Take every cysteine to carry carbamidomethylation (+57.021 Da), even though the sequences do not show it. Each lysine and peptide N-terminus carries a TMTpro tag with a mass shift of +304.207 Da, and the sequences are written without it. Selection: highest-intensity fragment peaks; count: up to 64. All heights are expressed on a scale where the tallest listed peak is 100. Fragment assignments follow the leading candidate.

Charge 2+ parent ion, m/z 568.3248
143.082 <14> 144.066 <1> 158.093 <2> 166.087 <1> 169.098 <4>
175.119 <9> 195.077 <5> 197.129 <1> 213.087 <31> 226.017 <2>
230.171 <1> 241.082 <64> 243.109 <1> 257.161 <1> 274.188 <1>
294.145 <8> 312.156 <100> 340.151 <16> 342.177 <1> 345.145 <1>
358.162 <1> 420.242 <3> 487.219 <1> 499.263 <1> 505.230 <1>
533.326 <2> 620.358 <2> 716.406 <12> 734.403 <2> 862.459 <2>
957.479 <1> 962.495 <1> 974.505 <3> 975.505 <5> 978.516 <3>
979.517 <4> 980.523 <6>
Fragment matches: 716.406 (y6); 175.119 (y1); 420.242 (b1); 533.326 (b2); 620.358 (b3); 158.093 (y1-NH3); 734.403 (b4); 862.459 (b5); 499.263 (y4-NH3); 274.188 (y2); 257.161 (y2-NH3)
Candidate peptides: {"DLSNQVR": "high"}
Modifications: only the fixed ones | Mass error: +2.9 ppm | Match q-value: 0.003 | Residues the ladder does not order: none

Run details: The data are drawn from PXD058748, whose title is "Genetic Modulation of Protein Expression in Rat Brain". Sample origin: Rattus norvegicus. Recorded for this sample: material: whole brain. Enzyme: trypsin. Data were collected with HCD fragmentation on Orbitrap Fusion.